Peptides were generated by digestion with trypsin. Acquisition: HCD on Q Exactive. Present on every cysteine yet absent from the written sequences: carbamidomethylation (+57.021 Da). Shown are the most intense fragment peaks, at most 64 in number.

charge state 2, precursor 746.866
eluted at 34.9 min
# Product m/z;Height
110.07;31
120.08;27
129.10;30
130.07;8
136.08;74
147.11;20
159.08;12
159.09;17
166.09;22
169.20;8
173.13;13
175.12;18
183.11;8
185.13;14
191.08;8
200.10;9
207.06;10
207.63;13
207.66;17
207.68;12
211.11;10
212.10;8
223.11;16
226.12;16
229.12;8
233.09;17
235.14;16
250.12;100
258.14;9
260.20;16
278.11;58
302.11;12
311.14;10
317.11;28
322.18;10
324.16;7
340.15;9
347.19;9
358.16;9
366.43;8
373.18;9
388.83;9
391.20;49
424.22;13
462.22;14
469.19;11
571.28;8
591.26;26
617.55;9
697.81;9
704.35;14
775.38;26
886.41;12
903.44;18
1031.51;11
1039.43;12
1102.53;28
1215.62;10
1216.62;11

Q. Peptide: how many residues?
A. 13 residues in total.

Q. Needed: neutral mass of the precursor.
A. The neutral mass is 1491.717 Da, from (m/z − 1.00728) × 2.

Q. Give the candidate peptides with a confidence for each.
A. NYLAQQAIEDAEK
Assignment confidence: almost certain, 99%

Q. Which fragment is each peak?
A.
- y1-H2O, 129.10
- Y immonium, 136.08
- y1, 147.11
- internal LA, 185.13
- internal AQ, 200.10
- a2, 250.12
- y2-H2O, 258.14
- b2, 278.11
- internal IED-H2O, 340.15
- y3, 347.19
- internal IED, 358.16
- b3-H2O, 373.18
- b3, 391.20
- y4, 462.22
- y5, 591.26
- y6, 704.35
- y7, 775.38
- y8-NH3, 886.41
- y8, 903.44
- b9, 1031.51
- y10, 1102.53
- y11, 1215.62
- y11 isotope, 1216.62

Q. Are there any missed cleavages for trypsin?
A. No missed cleavages.